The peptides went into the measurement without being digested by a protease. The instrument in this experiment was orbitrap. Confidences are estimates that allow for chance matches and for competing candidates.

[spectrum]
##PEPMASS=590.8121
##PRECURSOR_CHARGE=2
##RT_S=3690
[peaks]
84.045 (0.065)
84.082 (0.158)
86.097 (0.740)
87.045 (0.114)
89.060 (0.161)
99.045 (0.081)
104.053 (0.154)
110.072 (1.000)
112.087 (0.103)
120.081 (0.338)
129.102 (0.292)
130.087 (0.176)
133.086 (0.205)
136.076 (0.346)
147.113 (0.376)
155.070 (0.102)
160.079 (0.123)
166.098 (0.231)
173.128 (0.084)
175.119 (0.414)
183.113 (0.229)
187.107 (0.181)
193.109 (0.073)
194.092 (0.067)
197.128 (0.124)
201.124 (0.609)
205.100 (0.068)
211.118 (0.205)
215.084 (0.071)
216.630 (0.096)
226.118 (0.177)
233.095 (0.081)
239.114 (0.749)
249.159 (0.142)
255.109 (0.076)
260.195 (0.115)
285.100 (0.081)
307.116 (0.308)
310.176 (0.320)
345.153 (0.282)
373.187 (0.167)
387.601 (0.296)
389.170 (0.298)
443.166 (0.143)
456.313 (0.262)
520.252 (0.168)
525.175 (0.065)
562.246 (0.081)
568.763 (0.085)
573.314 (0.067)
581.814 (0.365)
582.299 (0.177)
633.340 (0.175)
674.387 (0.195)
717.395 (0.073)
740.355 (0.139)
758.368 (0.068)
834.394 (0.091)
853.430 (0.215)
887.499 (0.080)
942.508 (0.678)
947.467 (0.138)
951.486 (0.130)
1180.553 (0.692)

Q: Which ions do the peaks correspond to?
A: 110.07 -> H immonium, 239.11 -> b2, 86.10 -> L/I immonium, 942.51 -> y7, 147.11 -> y1, 136.08 -> Y immonium, 120.08 -> F immonium, 310.18 -> y2, 129.10 -> y1-18, 853.43 -> b7-18, 211.12 -> a2, 226.12 -> internal PQ, 582.30 -> precursor-17^2, 130.09 -> y1-17, 633.34 -> internal PQFFI, 520.25 -> internal PQFF, 373.19 -> internal PQF, 84.08 -> K-17 immonium, 740.36 -> b6-18, 717.40 -> y5, 758.37 -> b6, 84.05 -> Q-17 immonium

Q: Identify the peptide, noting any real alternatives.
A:
1. HTPQFFIYK 99%

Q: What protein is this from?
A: Ubiquitin carboxyl-terminal hydrolase 19 (USP19, O94966), residues 985 to 993.

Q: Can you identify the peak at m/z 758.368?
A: The ion observed at m/z 758.368 is b6. It represents the first 6 residues (HTPQFF), charge 1+.

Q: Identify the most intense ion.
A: You are looking at H immonium at m/z 110.072, which corresponds to the immonium ion of histidine.